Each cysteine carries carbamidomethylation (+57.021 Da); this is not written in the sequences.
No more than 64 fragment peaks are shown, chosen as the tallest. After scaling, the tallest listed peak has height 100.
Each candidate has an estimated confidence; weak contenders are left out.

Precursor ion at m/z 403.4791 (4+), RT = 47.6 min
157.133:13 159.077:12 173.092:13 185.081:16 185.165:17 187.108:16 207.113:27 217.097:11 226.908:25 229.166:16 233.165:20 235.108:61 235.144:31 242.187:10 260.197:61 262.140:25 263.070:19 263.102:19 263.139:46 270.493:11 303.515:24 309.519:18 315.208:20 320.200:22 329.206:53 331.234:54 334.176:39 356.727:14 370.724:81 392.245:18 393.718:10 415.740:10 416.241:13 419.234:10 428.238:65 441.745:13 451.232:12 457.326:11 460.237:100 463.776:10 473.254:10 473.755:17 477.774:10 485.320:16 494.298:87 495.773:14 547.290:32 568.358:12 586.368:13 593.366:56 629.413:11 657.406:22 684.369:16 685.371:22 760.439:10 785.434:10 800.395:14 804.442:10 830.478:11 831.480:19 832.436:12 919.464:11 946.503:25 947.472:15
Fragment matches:
242.187,y2-H2O
260.197,y2
320.200,b6-H2O++
329.206,b6++
331.234,y3
334.176,internal VYA
393.718,b7-H2O++
457.326,a4
460.237,b8++
485.320,b4
494.298,y4
568.358,b5-H2O
586.368,b5
593.366,y5
629.413,a6
657.406,b6
804.442,b7
919.464,b8
Sequence: RKTVTAM(ox)DVVYALK
Probability: 99%
Error: +0.7 ppm; Matched intensity: 39%; Cleavages seen: 9 of 13; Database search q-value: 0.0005; Measured neutral mass: 1609.887 Da; Order not shown by the fragments: R1-V4, L13-K14

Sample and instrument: The digestion used trypsin. The fragmentation method was HCD, and the measurements were made on Orbitrap Exploris 480.